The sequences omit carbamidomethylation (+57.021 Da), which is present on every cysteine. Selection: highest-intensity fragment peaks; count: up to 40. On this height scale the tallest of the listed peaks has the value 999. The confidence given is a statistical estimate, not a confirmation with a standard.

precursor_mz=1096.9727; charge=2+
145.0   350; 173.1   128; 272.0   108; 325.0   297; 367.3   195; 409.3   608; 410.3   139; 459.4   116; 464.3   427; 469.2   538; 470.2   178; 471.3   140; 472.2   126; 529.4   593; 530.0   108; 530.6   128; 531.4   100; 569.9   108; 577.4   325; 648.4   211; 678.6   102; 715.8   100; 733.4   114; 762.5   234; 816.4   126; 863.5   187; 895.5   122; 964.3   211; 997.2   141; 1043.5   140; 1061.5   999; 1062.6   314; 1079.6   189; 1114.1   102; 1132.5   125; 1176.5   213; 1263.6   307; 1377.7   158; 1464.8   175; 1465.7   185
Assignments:
y_3 464.3
y_4 577.4
y_5 648.4
y_6 762.5
y_7 863.5
y_8 964.3
y_9 1061.5
y_10 1176.5
y_11 1263.6
y_12 1377.7
y_13 1464.8
y_18++ 997.2
b_8 816.4
b_11 1132.5
y_9-H2O 1043.5
a_2 173.1
y_9 iso1 1062.6
y_13 iso1 1465.7
Proposed peptide: AEVGDEQSNSDPTTNALCER
Confidence in the match: 0.99
Mods: only the fixed ones | Monoisotopic mass: 2191.9288 Da | Mass error: +0.9 ppm | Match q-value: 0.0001

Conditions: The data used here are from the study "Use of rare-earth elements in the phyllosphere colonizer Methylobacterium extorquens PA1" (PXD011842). Species sampled: Methylorubrum extorquens PA1. The study examines how rare-earth elements such as La3+ regulate methanol dehydrogenases and other proteins in the phyllosphere bacterium Methylobacterium extorquens PA1. Proteomes of bacteria recovered from Arabidopsis thaliana leaves (in planta) were compared with those of bacteria grown on plates, and La3+-regulated proteins were identified in defined media. Experimental condition: strain: PA1; material: bacterial cells; setting: in planta (Arabidopsis thaliana phyllosphere). The proteins were cleaved with trypsin. Fragmentation was carried out by HCD, with Orbitrap Fusion as the instrument. The fragment scans are low resolution (about ±0.5 m/z).